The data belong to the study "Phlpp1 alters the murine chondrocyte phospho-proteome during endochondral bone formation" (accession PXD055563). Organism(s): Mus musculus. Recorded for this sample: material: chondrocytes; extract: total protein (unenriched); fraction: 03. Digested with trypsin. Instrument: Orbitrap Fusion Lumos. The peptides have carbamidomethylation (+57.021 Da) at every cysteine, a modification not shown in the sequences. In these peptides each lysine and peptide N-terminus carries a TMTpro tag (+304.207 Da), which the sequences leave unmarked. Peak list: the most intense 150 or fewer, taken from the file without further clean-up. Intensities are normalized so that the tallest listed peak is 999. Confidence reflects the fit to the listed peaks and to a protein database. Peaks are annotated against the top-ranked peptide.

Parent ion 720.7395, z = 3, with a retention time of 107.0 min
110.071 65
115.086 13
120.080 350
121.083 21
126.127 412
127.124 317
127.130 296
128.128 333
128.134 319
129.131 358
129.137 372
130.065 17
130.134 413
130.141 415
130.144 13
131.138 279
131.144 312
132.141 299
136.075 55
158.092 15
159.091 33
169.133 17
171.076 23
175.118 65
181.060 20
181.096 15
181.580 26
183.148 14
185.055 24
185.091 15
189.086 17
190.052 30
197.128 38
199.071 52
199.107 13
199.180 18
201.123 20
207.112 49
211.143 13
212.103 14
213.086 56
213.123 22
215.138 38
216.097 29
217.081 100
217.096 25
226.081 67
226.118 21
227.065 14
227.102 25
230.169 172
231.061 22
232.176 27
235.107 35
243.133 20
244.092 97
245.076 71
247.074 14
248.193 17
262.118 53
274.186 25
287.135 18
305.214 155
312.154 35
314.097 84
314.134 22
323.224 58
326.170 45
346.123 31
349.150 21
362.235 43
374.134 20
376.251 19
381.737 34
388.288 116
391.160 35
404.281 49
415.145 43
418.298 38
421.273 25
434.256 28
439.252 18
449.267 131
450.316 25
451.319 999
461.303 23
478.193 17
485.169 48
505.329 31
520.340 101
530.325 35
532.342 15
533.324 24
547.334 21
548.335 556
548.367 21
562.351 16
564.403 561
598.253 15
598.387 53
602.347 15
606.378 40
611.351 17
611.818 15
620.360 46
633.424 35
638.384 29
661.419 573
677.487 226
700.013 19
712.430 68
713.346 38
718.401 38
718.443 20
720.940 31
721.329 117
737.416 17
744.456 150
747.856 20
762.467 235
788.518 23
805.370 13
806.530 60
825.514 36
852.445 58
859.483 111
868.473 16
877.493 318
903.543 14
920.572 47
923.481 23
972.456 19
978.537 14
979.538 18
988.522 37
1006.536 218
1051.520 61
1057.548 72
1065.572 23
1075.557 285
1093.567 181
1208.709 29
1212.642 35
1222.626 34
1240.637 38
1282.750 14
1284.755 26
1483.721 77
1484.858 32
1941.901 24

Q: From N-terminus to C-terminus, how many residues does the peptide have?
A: 14 residues.

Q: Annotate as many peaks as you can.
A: 451.319 y1, 564.403 y2, 677.487 y3, 806.530 y4, 920.572 y5, 362.235 b1, 449.267 b2, 548.335 b3, 661.419 b4, 762.467 b5, 877.493 b6, 1006.536 b7, 1093.567 b8, 1240.637 b9, 1483.721 b11, 788.518 y4-18, 903.543 y5-17, 530.325 b3-18, 744.456 b5-18, 859.483 b6-18, 988.522 b7-18, 1075.557 b8-18, 1222.626 b9-18, 421.273 a2, 520.340 a3, 633.424 a4, 978.537 a7, 1065.572 a8, 1212.642 a9, 189.086 int(TD-28), 197.128 int(LT-18), 199.071 int(TD-18), 207.112 int(SF-28), 215.138 int(LT), 216.097 int(NE-28), 217.081 int(TD), 217.096 int(SF-18), 226.081 int(NE-18), 227.065 int(DE-18), 235.107 int(SF), 243.133 int(EL), 244.092 int(NE), 245.076 int(DE), 262.118 int(FN), 346.123 int(TDE), 349.150 int(SFN), 391.160 int(FNE), 478.193 int(ESFN), 120.080 immonium F, 305.214 whole tag, 126.127 reporter ion, 127.124 reporter ion, 127.130 reporter ion, 128.128 reporter ion, 128.134 reporter ion, 129.131 reporter ion, 129.137 reporter ion, 130.134 reporter ion, 130.141 reporter ion, 130.144 reporter ion, 131.138 reporter ion, 131.144 reporter ion, 132.141 reporter ion, 121.083 immonium F 13C

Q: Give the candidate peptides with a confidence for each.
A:
  GSVLTDESFNELLK (prob. 0.99)

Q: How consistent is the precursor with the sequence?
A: The calculated m/z is 720.7396, so the error is -0.2 ppm.

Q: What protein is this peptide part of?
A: Toll-like receptor 2 (Tlr2, Q9QUN7), residues 258 to 271.